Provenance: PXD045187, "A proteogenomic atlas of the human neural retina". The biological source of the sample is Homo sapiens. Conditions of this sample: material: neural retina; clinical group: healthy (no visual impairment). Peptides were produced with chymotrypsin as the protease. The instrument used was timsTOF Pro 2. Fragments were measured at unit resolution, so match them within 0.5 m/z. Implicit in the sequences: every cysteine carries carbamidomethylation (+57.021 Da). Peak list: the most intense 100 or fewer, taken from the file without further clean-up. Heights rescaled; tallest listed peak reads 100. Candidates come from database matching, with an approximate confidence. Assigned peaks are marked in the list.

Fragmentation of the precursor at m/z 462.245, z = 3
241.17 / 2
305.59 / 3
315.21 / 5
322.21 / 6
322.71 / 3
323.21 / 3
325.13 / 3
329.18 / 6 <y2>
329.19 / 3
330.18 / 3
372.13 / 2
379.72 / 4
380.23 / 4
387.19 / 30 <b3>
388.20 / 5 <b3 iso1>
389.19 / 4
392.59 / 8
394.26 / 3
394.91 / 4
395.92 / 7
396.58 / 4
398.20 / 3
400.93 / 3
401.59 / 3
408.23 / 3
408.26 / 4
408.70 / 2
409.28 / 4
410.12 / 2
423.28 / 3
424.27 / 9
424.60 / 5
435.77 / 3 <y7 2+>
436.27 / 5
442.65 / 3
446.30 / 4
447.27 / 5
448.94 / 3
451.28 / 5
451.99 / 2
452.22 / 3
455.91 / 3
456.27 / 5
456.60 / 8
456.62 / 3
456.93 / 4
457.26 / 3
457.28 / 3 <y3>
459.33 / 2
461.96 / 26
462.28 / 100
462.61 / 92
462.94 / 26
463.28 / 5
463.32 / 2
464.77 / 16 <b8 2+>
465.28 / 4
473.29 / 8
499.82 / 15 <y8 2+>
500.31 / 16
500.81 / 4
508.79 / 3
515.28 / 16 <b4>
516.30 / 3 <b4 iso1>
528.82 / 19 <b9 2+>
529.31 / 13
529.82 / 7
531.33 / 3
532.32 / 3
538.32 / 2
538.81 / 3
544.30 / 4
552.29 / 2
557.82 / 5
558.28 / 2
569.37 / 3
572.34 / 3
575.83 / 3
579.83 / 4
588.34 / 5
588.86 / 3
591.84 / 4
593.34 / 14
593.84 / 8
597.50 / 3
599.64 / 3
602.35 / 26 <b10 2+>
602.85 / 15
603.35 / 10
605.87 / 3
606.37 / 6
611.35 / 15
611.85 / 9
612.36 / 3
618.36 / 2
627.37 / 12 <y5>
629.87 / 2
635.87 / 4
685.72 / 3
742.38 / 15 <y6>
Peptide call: RDDKKDGLKFY
Estimated confidence: firm
Modified residues: none